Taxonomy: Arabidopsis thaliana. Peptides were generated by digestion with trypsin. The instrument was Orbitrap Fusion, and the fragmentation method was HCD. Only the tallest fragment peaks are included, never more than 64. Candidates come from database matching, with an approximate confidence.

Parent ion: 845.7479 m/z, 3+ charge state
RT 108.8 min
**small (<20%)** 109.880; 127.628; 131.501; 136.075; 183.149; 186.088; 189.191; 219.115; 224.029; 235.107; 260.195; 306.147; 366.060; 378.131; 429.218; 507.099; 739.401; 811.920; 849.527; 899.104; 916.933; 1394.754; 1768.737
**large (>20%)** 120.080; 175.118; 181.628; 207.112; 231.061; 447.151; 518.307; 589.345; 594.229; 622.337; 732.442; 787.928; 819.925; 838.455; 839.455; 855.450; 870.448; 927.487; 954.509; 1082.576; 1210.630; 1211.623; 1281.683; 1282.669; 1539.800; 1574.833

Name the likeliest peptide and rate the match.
{"DDFSFALTPM(+15.99)LAQQVHEAPVFR": "near certain, 99%"}

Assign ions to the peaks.
120.080: immonium F
175.118: y1
207.112: FS-CO internal
219.115: FA internal
231.061: b2
235.107: FS internal
306.147: SFA internal
378.131: b3
429.218: PM(+15.99)LA internal
447.151: b4-H2O
518.307: y4
589.345: y5
787.928: y14-CH4SO^2
819.925: y14^2
838.455: y15-CH4SO^2
855.450: y7
870.448: y15^2
954.509: y8
1082.576: y9
1210.630: y10
1211.623: y10 M+1
1281.683: y11
1394.754: y12
1574.833: y14-CH4SO